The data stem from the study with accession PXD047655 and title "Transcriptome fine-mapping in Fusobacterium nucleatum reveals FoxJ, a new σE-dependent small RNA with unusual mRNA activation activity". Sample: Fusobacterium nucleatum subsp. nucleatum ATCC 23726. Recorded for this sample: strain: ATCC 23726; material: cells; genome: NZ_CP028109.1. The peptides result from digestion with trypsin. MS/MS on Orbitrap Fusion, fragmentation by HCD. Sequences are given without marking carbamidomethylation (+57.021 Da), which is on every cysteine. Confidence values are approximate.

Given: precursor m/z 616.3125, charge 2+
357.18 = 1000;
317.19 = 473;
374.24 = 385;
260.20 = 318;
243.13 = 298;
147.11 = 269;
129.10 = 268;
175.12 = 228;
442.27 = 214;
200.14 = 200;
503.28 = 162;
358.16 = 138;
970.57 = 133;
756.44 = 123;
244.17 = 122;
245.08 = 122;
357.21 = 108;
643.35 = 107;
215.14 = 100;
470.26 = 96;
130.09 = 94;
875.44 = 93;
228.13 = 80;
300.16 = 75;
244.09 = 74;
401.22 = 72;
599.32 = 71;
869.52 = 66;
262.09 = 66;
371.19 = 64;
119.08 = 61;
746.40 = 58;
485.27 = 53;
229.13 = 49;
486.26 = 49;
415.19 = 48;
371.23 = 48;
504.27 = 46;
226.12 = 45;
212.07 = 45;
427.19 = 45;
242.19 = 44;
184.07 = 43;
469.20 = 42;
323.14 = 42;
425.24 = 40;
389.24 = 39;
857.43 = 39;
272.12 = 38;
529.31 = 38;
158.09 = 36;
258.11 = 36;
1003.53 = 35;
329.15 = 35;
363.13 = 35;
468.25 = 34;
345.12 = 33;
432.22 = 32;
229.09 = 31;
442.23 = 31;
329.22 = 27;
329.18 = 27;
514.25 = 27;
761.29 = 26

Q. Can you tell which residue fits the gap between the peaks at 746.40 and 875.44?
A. Peak-to-peak difference 129.04; matches glutamate (E), residue mass 129.04.

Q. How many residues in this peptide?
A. The peptide has 10 residues.

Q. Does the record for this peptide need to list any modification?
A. None to report.

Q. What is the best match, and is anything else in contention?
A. NNKEEIDELK
Probability: 0.99
Competing matches: none close

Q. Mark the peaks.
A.
* 260.20 = y2
* 147.11 = y1
* 129.10 = y1-H2O
* 130.09 = y1-NH3
* 875.44 = y7
* 746.40 = y6
* 486.26 = y4-H2O
* 371.23 = y3-H2O
* 504.27 = y4
* 212.07 = b2-NH3
* 242.19 = y2-H2O
* 469.20 = b4-NH3
* 389.24 = y3
* 857.43 = y7-H2O
* 1003.53 = y8
* 229.09 = b2
Likely interfering peptide: TCTLLNKPER, charge 2, m/z 616.33; its peaks: y1 175.12, b2 262.09, b3 363.13, y3 401.22, y4 529.31, y5 643.35, y6 756.44, y7 869.52, y8 970.57